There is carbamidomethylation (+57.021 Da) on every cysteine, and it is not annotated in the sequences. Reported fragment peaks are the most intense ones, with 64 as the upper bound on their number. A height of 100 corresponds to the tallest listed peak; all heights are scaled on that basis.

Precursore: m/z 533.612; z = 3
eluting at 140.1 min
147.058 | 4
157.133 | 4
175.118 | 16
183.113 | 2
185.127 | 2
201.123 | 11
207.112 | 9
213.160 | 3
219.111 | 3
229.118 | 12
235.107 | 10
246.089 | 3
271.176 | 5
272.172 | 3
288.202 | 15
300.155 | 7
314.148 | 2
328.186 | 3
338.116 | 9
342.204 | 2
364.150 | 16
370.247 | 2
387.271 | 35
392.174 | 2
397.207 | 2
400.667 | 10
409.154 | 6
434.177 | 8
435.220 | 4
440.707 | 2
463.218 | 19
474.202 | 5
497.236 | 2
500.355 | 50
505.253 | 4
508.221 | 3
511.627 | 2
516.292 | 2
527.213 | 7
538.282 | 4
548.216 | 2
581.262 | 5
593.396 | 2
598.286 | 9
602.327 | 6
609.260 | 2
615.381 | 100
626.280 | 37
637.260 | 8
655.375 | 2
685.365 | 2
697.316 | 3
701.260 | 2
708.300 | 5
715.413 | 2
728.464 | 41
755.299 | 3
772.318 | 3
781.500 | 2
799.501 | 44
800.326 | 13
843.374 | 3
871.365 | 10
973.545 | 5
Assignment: no confident match

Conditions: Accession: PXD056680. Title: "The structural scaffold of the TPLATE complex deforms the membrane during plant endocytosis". Biological source: Arabidopsis thaliana. enzyme=trypsin.